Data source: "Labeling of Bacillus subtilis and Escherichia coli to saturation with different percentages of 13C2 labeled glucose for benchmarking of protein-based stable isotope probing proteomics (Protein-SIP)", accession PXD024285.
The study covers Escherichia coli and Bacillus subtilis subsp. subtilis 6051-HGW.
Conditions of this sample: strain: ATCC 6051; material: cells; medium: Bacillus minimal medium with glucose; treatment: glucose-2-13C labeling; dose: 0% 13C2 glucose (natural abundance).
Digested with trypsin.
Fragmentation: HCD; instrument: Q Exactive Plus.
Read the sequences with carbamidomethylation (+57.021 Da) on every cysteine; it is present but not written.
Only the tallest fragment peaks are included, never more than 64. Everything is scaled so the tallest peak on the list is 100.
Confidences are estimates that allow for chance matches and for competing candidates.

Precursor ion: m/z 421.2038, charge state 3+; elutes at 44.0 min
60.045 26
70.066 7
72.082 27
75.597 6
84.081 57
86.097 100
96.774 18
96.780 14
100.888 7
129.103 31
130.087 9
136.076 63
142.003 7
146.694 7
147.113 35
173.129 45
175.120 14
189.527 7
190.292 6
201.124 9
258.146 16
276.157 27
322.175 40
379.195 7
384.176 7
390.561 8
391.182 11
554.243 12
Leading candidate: KSEYSLYDEK
Confidence: 90%
PTMs: none
Chemical formula: C56H84N12O21
Explained intensity: 71%
Bonds covered: 4 of 9
Protein's organism: Bacillus subtilis
Order taken from the database: K1-L6
Marked peaks:
- 60.045: imm S
- 84.081: imm K-NH3
- 86.097: imm L/I
- 129.103: y1-H2O
- 130.087: y1-NH3
- 136.076: imm Y
- 147.113: y1
- 173.129: internal SL-CO
- 201.124: internal SL
- 258.146: y2-H2O
- 276.157: y2
- 391.182: y3
- 554.243: y4